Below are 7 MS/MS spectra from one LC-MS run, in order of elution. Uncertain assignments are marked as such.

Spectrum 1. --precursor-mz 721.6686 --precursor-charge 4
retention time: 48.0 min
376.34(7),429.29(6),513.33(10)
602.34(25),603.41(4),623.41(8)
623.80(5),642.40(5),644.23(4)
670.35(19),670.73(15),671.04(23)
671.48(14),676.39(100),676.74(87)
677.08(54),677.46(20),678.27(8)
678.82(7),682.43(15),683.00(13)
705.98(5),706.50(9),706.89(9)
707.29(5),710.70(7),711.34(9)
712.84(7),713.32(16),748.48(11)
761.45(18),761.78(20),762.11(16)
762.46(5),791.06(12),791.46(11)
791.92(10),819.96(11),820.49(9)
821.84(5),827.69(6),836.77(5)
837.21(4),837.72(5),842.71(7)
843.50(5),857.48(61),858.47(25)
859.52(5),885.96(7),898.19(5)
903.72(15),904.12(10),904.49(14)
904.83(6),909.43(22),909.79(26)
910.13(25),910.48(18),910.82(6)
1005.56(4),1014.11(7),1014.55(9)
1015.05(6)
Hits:
1) [TMT6plex]-RTDSLSSLRPIK[TMT6plex]VDSQEHK[TMT6plex] [90%]
Error: -3.2 ppm | Measured neutral mass: 2882.645 Da
Fragment matches: y1 376.34, y2 513.33, y3 642.40, y5 857.48, y5^2+ 429.29, y10^2+ 819.96, y16^3+ 761.78, b3 602.34, b9^2+ 623.41, b14^2+ 1014.55, b14^3+ 676.39, b17^3+ 791.46, b3 M+1 603.41, y5 M+1 858.47

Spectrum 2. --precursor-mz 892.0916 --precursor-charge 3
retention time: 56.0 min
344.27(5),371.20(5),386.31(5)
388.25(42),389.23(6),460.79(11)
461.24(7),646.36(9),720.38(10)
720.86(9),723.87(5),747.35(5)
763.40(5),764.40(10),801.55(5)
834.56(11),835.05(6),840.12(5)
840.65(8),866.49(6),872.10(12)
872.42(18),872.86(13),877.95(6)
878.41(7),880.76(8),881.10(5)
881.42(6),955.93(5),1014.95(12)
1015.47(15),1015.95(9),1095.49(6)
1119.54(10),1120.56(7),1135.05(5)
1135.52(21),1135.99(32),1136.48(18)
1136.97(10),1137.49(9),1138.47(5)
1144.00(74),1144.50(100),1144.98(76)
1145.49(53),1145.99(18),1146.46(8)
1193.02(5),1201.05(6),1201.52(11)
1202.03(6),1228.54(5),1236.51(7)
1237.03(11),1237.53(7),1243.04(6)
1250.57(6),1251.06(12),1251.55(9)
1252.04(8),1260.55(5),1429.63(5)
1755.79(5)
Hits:
1) [TMT6plex]-RMEFTSSC[Carbamidomethyl]PNVSERNFDNVR [99%]
Error: -2.3 ppm | Protein match: Beta-crystallin A3 (CRYBA1, P11843) | Measured neutral mass: 2673.253 Da
Fragment matches: y3 388.25, y6 764.40, y7^2+ 460.79, y12^2+ 723.87, y17^2+ 1014.95, y19^2+ 1144.98, b1 386.31, b3 646.36, b8 1228.54, b13^2+ 877.95, b14^2+ 955.93, b17^2+ 1144.50, b18^2+ 1201.52, b19^2+ 1251.06, y3-17 371.20, y6-17 747.35, y9-17 1119.54, b17-18^2+ 1135.05, a5 866.49, b10^2+ or y18^3+ 720.38, y19-18^2+ or b17-17^2+ 1135.99, y3 M+1 389.23, y9-17 M+1 1120.56

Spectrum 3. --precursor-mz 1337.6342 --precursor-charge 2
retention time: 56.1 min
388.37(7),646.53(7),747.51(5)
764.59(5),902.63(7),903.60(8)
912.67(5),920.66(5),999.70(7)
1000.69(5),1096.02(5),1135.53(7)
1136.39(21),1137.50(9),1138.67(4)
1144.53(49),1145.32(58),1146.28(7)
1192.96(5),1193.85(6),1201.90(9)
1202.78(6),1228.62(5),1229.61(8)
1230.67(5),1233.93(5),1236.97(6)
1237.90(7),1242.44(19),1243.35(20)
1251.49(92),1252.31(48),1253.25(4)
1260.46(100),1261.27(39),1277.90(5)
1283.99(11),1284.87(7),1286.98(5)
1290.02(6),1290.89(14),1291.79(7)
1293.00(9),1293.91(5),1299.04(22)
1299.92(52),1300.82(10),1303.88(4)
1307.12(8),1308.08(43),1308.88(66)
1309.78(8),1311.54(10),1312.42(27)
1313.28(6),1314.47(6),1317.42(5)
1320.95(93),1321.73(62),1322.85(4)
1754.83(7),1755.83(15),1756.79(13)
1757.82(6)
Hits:
1) [TMT6plex]-RMEFTSSC[Carbamidomethyl]PNVSERNFDNVR [90%]
Error: -1.9 ppm | Protein match: Beta-crystallin A3 (CRYBA1, P11843) | Measured neutral mass: 2673.254 Da
Fragment matches: y3 388.37, y6 764.59, y7 920.66, y9 1136.39, y19^2+ 1145.32, b3 646.53, b8 1228.62, b13 1754.83, y9 M+1 1137.50

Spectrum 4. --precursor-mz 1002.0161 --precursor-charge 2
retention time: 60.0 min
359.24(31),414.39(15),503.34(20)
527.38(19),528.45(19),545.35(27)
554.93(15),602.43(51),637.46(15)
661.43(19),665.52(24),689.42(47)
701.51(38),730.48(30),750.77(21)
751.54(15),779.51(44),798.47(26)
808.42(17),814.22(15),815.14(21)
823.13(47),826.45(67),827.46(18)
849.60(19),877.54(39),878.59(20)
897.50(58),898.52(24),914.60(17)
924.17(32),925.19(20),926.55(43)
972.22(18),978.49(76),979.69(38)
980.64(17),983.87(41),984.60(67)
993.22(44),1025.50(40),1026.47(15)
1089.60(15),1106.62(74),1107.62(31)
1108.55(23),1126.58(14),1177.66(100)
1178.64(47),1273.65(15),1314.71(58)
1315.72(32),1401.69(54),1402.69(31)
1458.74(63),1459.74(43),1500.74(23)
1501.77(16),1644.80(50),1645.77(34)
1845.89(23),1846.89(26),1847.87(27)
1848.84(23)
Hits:
1) [TMT6plex]-EWGSHAQTFQVQSIR [99%]
Error: -2.4 ppm | Protein match: Beta-crystallin A4 (CRYBA4, P11842) | Measured neutral mass: 2002.018 Da
Fragment matches: y4 503.34, y5 602.43, y6 730.48, y7 877.54, y8 978.49, y9 1106.62, y10 1177.66, y11 1314.71, y12 1401.69, y13 1458.74, y14 1644.80, y14^2+ 823.13, b1 359.24, b2 545.35, b4 689.42, b5 826.45, b6 897.50, b7 1025.50, b8 1126.58, b9 1273.65, b9^2+ 637.46, b11 1500.74, b12^2+ 815.14, y9-17 1089.60, b2-18 527.38, b5-18 808.42, a4 661.43, a5 798.47, y12^2+ or b10^2+ 701.51, precursor-18^2+ 993.22, b5 M+1 827.46, y7 M+1 878.59, b6 M+1 898.52, b7 M+1 1026.47, y9 M+1 1107.62, y10 M+1 1178.64, y11 M+1 1315.72, y12 M+1 1402.69, y13 M+1 1459.74, b11 M+1 1501.77, y14 M+1 1645.77

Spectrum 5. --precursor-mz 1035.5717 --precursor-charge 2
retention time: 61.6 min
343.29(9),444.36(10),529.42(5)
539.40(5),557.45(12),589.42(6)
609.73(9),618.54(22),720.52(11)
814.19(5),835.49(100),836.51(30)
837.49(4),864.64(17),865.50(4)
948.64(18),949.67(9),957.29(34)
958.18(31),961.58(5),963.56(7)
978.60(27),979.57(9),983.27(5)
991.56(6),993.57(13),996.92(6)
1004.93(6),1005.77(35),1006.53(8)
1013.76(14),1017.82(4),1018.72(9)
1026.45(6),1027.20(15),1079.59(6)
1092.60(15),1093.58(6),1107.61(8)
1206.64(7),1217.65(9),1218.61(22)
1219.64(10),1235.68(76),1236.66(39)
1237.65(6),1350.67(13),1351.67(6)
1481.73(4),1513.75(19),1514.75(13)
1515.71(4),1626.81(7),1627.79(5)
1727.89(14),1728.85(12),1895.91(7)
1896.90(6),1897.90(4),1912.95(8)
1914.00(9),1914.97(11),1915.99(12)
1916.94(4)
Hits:
1) [TMT6plex]-ITIYDQENFQGK[TMT6plex]R [99%]
Error: -1.1 ppm | Measured neutral mass: 2069.129 Da
Fragment matches: y3 589.42, y6 978.60, y7 1107.61, y8 1235.68, y8^2+ 618.54, y9 1350.67, y10 1513.75, y11 1626.81, y11^2+ 814.19, y12 1727.89, b1 343.29, b2 444.36, b3 557.45, b4 720.52, b5 835.49, b6 963.56, b7 1092.60, b8 1206.64, b10 1481.73, b12 1895.91, b12^2+ 948.64, y6-17 961.58, y8-18 1217.65, y8-17 1218.61, b3-18 539.40, a3 529.42, y5 or y12^2+ 864.64, b5 M+1 836.51, y6 M+1 979.57, b7 M+1 1093.58, y8-17 M+1 1219.64, y8 M+1 1236.66, y9 M+1 1351.67, y10 M+1 1514.75, y11 M+1 1627.79, y12 M+1 1728.85, b12 M+1 1896.90

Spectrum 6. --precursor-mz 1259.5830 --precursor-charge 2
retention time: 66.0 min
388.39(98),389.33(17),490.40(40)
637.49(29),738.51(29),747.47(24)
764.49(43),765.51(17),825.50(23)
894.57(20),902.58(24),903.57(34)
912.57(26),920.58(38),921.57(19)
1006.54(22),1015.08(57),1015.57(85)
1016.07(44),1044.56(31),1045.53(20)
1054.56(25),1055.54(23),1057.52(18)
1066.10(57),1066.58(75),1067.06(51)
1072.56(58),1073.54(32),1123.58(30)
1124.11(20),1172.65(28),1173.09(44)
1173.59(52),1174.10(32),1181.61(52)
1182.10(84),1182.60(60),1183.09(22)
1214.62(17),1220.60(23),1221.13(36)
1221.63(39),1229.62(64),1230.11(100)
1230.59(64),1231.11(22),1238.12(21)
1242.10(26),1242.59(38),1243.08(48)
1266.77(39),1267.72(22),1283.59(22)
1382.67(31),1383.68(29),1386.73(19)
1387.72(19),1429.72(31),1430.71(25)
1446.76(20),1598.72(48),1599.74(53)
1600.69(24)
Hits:
1) [TMT6plex]-MEFTSSC[Carbamidomethyl]PNVSERNFDNVR [99%]
Error: -2.6 ppm | Protein match: Beta-crystallin A3 (CRYBA1, P11843) | Measured neutral mass: 2517.151 Da
Fragment matches: y3 388.39, y6 764.49, y7 920.58, y12 1446.76, y17^2+ 1015.08, b2 490.40, b3 637.49, b4 738.51, b5 825.50, b6 912.57, b7 1072.56, b9 1283.59, b10 1382.67, b12 1598.72, b16^2+ 1066.10, b18^2+ 1172.65, y6-17 747.47, y7-18 902.58, b6-18 894.57, b7-18 1054.56, a7 1044.56, y3 M+1 389.33, y6 M+1 765.51, y7 M+1 921.57, b7 M+1 1073.54, b10 M+1 1383.68, b12 M+1 1599.74

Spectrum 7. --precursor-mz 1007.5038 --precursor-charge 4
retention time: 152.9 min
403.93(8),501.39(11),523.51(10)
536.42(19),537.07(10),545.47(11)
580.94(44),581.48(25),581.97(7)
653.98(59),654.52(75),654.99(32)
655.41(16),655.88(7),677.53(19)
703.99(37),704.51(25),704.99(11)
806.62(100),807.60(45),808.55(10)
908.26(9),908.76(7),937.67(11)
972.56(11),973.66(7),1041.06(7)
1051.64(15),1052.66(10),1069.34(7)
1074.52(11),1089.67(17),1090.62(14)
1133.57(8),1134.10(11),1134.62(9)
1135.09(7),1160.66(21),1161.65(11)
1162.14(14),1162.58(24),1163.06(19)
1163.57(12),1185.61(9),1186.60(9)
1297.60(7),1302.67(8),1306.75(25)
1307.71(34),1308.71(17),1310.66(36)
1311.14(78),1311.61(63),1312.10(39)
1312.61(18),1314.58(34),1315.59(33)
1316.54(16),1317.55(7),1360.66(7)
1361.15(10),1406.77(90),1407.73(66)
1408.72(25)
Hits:
1) [TMT6plex]-IGYNPDTVAFVPISGWNGDDMLEPSANMPWFK[TMT6plex] [80%]
Measured neutral mass: 4025.986 Da
Fragment matches: y2 523.51, y4 806.62, y4^2+ 403.93, y5 937.67, y6 1051.64, y9 1306.75, y9^2+ 653.98, y16^2+ 1041.06, y17^2+ 1134.10, y18^2+ 1162.58, y21^2+ 1311.14, y22^2+ 1360.66, b4 677.53, b8 1089.67, b9 1160.66, b9^2+ 580.94, b10 1307.71, b11 1406.77, b11^2+ 703.99, b7-18 972.56, b3-18 or b8^2+ 545.47, y4 M+1 807.60, b7-18 M+1 973.66, y6 M+1 1052.66, b8 M+1 1090.62, b9 M+1 1161.65, b10 M+1 1308.71, b11 M+1 1407.73

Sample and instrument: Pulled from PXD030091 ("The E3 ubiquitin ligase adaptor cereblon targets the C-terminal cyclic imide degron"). The study covers Homo sapiens and Bos taurus. Proteins were subjected to digestion with trypsin. Fragmentation was carried out by CID, with Orbitrap Fusion Lumos as the instrument. Fragment masses are of low resolution, good to about 0.5 m/z.